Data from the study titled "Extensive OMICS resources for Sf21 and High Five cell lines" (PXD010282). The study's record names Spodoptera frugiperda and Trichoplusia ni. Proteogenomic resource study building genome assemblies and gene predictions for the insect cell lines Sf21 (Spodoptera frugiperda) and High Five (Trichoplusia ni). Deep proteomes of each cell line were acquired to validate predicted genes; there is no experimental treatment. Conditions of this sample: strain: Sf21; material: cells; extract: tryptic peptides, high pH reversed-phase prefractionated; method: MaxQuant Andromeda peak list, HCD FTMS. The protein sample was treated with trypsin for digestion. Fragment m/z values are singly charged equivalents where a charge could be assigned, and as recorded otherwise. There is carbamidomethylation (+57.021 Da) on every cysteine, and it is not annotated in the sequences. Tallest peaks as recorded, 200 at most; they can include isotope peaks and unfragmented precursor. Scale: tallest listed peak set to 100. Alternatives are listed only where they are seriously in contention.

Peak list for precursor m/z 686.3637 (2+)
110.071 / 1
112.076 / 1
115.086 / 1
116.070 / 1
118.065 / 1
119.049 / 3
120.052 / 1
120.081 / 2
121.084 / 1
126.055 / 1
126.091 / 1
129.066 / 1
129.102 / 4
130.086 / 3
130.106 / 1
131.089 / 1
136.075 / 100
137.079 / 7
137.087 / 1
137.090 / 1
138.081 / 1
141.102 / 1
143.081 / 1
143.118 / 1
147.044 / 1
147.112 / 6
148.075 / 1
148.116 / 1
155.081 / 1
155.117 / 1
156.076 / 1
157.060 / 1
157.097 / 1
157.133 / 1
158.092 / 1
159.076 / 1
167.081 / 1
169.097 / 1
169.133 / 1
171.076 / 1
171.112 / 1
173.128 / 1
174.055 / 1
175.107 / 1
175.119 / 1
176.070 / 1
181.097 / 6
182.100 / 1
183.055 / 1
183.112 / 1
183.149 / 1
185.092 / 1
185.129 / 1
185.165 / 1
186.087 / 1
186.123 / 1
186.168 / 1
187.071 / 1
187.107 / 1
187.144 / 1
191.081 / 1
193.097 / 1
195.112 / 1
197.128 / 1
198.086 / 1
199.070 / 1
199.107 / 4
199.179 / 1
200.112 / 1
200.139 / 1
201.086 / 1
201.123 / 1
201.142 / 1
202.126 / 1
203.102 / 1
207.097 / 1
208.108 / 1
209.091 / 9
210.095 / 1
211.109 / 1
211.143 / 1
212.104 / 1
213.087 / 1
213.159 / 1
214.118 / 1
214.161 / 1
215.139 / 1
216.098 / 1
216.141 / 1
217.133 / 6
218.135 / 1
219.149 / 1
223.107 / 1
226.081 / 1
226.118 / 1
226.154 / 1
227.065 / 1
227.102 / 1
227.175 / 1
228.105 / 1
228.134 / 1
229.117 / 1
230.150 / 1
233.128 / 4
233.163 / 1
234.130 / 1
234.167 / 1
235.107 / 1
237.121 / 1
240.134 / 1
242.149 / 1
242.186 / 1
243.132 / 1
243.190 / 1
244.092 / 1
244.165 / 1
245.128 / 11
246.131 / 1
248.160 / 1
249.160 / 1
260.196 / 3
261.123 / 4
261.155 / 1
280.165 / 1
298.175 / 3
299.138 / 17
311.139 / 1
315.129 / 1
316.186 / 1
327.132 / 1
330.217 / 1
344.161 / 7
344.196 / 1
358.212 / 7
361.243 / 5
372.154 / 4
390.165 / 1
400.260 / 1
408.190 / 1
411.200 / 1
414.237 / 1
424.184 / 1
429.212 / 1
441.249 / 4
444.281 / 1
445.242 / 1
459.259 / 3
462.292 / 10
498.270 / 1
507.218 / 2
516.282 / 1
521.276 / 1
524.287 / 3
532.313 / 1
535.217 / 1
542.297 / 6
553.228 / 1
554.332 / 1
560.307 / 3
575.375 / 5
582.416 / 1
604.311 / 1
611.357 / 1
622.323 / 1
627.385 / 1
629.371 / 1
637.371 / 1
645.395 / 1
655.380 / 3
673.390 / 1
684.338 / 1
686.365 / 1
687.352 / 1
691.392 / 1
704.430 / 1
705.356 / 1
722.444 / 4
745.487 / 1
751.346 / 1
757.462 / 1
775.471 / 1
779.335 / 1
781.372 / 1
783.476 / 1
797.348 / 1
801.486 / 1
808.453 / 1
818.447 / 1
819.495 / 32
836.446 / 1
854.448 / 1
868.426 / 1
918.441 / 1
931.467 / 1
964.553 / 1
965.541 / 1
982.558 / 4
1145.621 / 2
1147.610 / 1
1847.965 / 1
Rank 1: EPYYPFITTLK
Estimated probability: 0.99
Modified residues: none; Molecular formula: C68H98N12O18; Error: +0.5 ppm; Explained intensity: 79%; Backbone bonds with an ion: 9 of 10; Measured neutral mass: 1370.713 Da; Residues the ladder does not order: E1-P2
Fragment matches: 147.112 [y1] | 260.196 [y2] | 361.243 [y3] | 462.292 [y4] | 575.375 [y5] | 722.444 [y6] | 819.495 [y7] | 982.558 [y8] | 1145.621 [y9] | 227.102 [b2] | 390.165 [b3] | 553.228 [b4] | 797.348 [b6] | 129.102 [y1-18] | 130.086 [y1-17] | 242.186 [y2-18] | 444.281 [y4-18] | 704.430 [y6-18] | 801.486 [y7-18] | 964.553 [y8-18] | 965.541 [y8-17] | 209.091 [b2-18] | 372.154 [b3-18] | 535.217 [b4-18] | 779.335 [b6-18] | 199.107 [a2] | 686.365 [precursor(2+)] | 175.107 [int TT-28] | 185.092 [int TT-18] | 187.144 [int IT-28] | 197.128 [int IT-18] | 203.102 [int TT] | 215.139 [int IT] | 217.133 [int PF-28] | 233.128 [int PY-28] | 245.128 [int PF] | 261.123 [int PY] | 298.175 [int ITT-18] | 299.138 [int YY-28] | 316.186 [int ITT] | 327.132 [int YY] | 358.212 [int PFI] | 408.190 [int YPF] | 424.184 [int PYY] | 459.259 [int PFIT] | 521.276 [int YPFI] | 560.307 [int PFITT] | 673.390 [int PFITTL] | 120.081 [imm(F)] | 136.075 [imm(Y)] | 121.084 [imm(F) 13C] | 130.106 [y1-18 13C] | 131.089 [y1-17 13C] | 137.079 [imm(Y) 13C] | 138.081 [imm(Y) 13C2] | 148.116 [y1 13C] | 200.112 [a2 13C] | 210.095 [b2-18 13C] | 216.141 [int IT 13C] | 218.135 [int PF-28 13C] | 228.105 [b2 13C] | 234.130 [int PY-28 13C] | 243.190 [y2-18 13C] | 246.131 [int PF 13C]